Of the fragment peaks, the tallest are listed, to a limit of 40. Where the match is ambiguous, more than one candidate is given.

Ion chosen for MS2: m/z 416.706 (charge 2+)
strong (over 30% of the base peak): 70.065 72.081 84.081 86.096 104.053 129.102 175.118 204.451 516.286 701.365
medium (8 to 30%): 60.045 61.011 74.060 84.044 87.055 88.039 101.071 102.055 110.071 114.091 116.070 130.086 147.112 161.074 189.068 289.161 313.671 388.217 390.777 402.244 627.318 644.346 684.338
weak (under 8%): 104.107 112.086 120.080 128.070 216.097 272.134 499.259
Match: MGQNLNR
Conf.: firm, 99%
Runners-up: n/a
Modified residues: none
Molecular formula: C32H57N13O11S
Calculated monoisotopic mass: 831.4021 Da
Backbone bonds with an ion: 6 of 6
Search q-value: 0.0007
Protein's organism: Mus musculus
Measured neutral mass: 831.397 Da
Order not fixed by the main ion series: none
Identified fragments: 84.044 Imm-Q-NH3, 86.096 Imm-L/I, 87.055 Imm-N, 101.071 Imm-Q, 104.053 Imm-M, 112.086 Imm-R-NH3, 161.074 a2, 175.118 y1, 189.068 b2, 272.134 y2-NH3, 289.161 y2, 402.244 y3, 499.259 y4-NH3, 516.286 y4, 627.318 y5-NH3, 644.346 y5, 684.338 y6-NH3, 701.365 y6

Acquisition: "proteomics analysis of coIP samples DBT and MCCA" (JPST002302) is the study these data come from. Organism: Mus musculus. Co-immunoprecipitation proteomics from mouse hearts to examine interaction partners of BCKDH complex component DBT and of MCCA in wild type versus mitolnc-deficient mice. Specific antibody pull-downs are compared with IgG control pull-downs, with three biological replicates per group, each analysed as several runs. Sample conditions: genotype: wild type; treatment: anti-DBT antibody pull-down. Proteins were cut into peptides with trypsin. Spectra from Q Exactive, fragmentation method HCD.